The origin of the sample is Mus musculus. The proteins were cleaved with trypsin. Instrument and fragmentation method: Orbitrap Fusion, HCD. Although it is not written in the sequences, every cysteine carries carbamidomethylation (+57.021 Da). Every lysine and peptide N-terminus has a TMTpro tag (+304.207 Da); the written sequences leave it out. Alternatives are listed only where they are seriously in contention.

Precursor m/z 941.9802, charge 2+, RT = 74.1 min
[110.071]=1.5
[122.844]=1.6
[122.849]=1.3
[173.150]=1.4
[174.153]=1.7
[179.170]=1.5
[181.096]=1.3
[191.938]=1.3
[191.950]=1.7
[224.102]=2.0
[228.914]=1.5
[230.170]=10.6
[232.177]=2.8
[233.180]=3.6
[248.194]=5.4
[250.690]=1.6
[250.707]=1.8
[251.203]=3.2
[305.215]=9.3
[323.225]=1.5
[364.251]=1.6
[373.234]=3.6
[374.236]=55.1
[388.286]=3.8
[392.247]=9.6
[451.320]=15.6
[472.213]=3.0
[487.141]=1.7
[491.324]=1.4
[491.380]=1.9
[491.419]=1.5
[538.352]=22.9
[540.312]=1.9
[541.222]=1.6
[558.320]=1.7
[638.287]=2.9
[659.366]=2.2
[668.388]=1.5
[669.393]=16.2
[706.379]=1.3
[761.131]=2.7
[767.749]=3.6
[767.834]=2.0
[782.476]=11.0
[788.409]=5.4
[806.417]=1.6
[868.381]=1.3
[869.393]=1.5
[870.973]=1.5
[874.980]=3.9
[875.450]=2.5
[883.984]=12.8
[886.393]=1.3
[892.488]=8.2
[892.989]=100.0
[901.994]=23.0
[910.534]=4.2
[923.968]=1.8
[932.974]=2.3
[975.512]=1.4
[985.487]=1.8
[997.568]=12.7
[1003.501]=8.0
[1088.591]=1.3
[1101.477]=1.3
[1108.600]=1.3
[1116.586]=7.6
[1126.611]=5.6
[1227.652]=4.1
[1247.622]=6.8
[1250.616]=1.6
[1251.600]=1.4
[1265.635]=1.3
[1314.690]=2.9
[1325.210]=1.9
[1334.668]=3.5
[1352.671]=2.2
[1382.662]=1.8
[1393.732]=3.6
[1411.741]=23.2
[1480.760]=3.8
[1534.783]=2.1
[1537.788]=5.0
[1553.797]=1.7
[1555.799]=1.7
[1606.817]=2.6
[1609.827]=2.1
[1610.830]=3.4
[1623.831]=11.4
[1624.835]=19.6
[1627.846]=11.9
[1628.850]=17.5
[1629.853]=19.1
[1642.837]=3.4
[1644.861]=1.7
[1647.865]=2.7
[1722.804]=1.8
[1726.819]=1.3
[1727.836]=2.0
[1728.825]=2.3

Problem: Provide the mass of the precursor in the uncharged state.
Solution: 1881.946 Da, calculated as (m/z − 1.00728) × 2.

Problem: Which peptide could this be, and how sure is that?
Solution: S(+79.97)PSTESQLMSK
Reliability: near certain, 99%
Next best: none

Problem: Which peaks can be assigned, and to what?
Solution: 305.215 is intact tag | 451.320 is y1 | 472.213 is b1 | 538.352 is y2 | 558.320 is b3-H3PO4 | 638.287 is b3-H2O | 659.366 is b4-H3PO4 | 669.393 is y3 | 706.379 is y10(2+) | 782.476 is y4 | 788.409 is b5-H3PO4 | 868.381 is b5-H2O | 875.450 is b6-H3PO4 | 886.393 is b5 | 892.989 is p-H3PO4(2+) | 910.534 is y5 | 932.974 is p-H2O(2+) | 997.568 is y6 | 1003.501 is b7-H3PO4 | 1101.477 is b7 | 1108.600 is y7-H2O | 1116.586 is b8-H3PO4 | 1126.611 is y7 | 1227.652 is y8 | 1247.622 is b9-H3PO4 | 1314.690 is y9 | 1334.668 is b10-H3PO4 | 1393.732 is y10-H2O | 1411.741 is y10